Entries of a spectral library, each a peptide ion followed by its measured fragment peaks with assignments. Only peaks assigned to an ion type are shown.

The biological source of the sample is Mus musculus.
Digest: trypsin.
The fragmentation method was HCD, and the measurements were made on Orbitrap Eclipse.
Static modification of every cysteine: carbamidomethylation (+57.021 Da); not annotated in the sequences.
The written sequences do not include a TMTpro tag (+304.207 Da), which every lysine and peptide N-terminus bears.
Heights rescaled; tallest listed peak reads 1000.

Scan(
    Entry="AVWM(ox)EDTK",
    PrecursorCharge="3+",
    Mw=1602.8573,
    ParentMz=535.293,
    msms=[
    (159.092,310,"immonium W"),
    (259.075,34,"int M(ox)E-18"),
    (277.086,62,"int M(ox)E"),
    (305.215,103,"cleaved tag"),
    (348.257,65,"a(1)"),
    (376.252,491,"b(1)"),
    (392.113,38,"int M(ox)ED"),
    (447.326,112,"a(2)"),
    (451.320,398,"y(1)"),
    (475.320,1000,"b(2)"),
    (513.961,31,"precursor-64^3"),
    (552.368,396,"y(2)"),
    (633.405,128,"a(3)"),
    (649.385,119,"y(3)-18"),
    (661.400,591,"b(3)"),
    (667.396,276,"y(3)"),
    (744.436,48,"b(4)-64"),
    (778.427,141,"y(4)-18"),
    (796.438,203,"y(4)"),
    (808.435,53,"b(4)")
]
)
Chance of being right: 0.99

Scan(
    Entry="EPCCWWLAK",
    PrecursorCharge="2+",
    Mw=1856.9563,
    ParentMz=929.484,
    msms=[
    (258.091,143,"int PC"),
    (305.215,179,"cleaved tag"),
    (406.262,266,"a(1)"),
    (418.122,268,"int PCC"),
    (434.257,1000,"b(1)"),
    (451.320,504,"y(1)"),
    (522.357,609,"y(2)"),
    (604.200,140,"int PCCW"),
    (635.441,427,"y(3)"),
    (790.278,130,"int PCCWW"),
    (821.520,298,"y(4)"),
    (851.370,224,"b(4)"),
    (1007.600,117,"y(5)"),
    (1009.455,320,"a(5)"),
    (1037.449,252,"b(5)"),
    (1195.538,205,"a(6)"),
    (1223.527,282,"b(6)"),
    (1336.611,247,"b(7)"),
    (1407.648,113,"b(8)"),
    (1424.711,412,"y(8)")
]
)
Chance of being right: 0.99

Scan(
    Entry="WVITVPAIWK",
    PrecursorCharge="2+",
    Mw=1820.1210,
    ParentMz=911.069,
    msms=[
    (159.092,54,"immonium W"),
    (169.097,115,"int PA"),
    (282.181,96,"int PAI"),
    (296.197,53,"int VIT-18"),
    (305.215,330,"cleaved tag"),
    (314.208,38,"int VIT"),
    (451.320,436,"y(1)"),
    (463.299,449,"a(1)"),
    (468.261,50,"int PAIW"),
    (491.294,1000,"b(1)"),
    (562.367,151,"a(2)"),
    (590.362,846,"b(2)"),
    (637.400,557,"y(2)"),
    (675.452,86,"a(3)"),
    (703.447,564,"b(3)"),
    (750.484,180,"y(3)"),
    (776.499,44,"a(4)"),
    (786.484,451,"b(4)-18"),
    (804.494,586,"b(4)"),
    (821.522,46,"y(4)"),
    (875.568,81,"a(5)"),
    (885.552,300,"b(5)-18"),
    (903.562,250,"b(5)"),
    (918.573,803,"y(5)"),
    (1017.642,98,"y(6)"),
    (1071.651,57,"b(7)"),
    (1118.691,66,"y(7)"),
    (1231.773,45,"y(8)")
]
)
Chance of being right: 0.90
Close rivals: WVLTVPAIWK - 0.05

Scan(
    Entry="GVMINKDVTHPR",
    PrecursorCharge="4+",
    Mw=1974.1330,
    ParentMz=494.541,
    msms=[
    (110.072,69,"immonium H"),
    (175.119,69,"y(1)"),
    (255.145,70,"y(2)-17"),
    (272.172,214,"y(2)"),
    (305.215,209,"cleaved tag"),
    (362.236,251,"b(1)"),
    (409.231,94,"y(3)"),
    (433.310,201,"a(2)"),
    (461.305,1000,"b(2)"),
    (510.279,321,"y(4)"),
    (547.353,64,"int NK"),
    (564.351,77,"a(3)"),
    (578.842,134,"y(7)^2"),
    (592.345,911,"b(3)"),
    (609.347,197,"y(5)"),
    (635.863,282,"y(8)^2"),
    (662.380,139,"int NKD"),
    (683.903,90,"b(7)^2"),
    (684.405,114,"b(7)^2+i"),
    (692.405,102,"y(9)^2"),
    (705.429,91,"b(4)"),
    (724.374,214,"y(6)")
]
)
Chance of being right: 0.99